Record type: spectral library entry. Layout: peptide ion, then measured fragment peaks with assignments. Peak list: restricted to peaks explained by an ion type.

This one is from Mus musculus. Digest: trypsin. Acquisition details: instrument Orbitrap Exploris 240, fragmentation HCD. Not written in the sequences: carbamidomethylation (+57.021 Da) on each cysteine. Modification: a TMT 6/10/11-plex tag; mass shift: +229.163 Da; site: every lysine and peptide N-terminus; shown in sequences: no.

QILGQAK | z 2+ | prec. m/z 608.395
"186.087","3" GQ internal
"230.170","91" whole tag
"330.233","33" a1
"358.228","100" b1
"376.275","38" y1
"443.317","18" a2
"447.312","29" y2
"471.312","64" b2
"556.401","7" a3
"558.344","4" y3-NH3
"575.370","13" y3
"584.396","43" b3
"599.881","22" prec-NH3²⁺
"615.366","5" y4-NH3
"632.392","82" y4
"641.417","18" b4
"728.449","3" y5-NH3
"741.482","10" a5
"745.476","72" y5
"769.476","27" b5
"840.511","19" b6
"858.563","49" y6
Chance of being right: 0.99